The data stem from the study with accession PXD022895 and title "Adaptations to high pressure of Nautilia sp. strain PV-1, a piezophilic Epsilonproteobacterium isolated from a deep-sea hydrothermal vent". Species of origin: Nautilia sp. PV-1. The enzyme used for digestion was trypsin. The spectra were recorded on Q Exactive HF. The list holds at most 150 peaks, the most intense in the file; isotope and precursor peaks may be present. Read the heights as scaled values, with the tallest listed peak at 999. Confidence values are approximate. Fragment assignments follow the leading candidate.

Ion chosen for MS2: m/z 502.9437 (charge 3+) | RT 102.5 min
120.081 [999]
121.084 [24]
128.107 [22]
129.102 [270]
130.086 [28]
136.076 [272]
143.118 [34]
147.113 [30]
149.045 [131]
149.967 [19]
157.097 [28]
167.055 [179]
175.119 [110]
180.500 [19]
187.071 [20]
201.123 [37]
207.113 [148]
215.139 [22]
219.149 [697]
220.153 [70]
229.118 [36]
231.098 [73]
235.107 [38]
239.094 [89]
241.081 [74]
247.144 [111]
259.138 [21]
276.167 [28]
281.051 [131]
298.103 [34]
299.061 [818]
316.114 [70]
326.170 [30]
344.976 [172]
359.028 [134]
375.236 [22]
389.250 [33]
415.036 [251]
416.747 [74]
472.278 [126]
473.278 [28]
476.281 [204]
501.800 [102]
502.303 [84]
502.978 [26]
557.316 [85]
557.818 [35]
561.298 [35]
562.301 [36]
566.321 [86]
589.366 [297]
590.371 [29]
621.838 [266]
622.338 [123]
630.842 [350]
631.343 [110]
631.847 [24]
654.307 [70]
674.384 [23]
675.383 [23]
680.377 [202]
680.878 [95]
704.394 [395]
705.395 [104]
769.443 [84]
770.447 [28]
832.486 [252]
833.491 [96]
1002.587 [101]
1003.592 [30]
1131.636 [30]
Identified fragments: 120.081 = immonium F; 219.149 = a2; 704.394 = y6; 630.842 = y11^2+; 589.366 = y5; 621.838 = y11-H2O^2+; 832.486 = y7; 476.281 = y4; 680.377 = y12^2+; 622.338 = y11-H2O^2+ iso1; 247.144 = b2; 175.119 = y1; 631.343 = y11^2+ iso1; 705.395 = y6 iso1; 1002.587 = y9; 833.491 = y7 iso1; 680.878 = y12^2+ iso1; 566.321 = y10^2+; 557.316 = y10-H2O^2+; 416.747 = y7^2+; 220.153 = a2 iso1; 316.114 = int. EEG; 201.123 = int. LS; 229.118 = int. VE; 557.818 = y10-H2O^2+ iso1; 298.103 = int. EEG-H2O; 389.250 = y3; 1003.592 = y9 iso1; 1131.636 = y10; 590.371 = y5 iso1; 276.167 = y2; 631.847 = y11^2+ iso2; 121.084 = immonium F iso1; 215.139 = int. IT; 259.138 = y2-NH3; 187.071 = int. EG
Peptide candidates:
* FVEEGLKDLSITR [0.99]
Monoisotopic mass: 1505.8090 Da
Error: +0.2 ppm
Share of listed intensity explained: 59%
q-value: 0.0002
Source protein: Methionine--tRNA ligase (metG, B9L5J8)
Residues: 196-208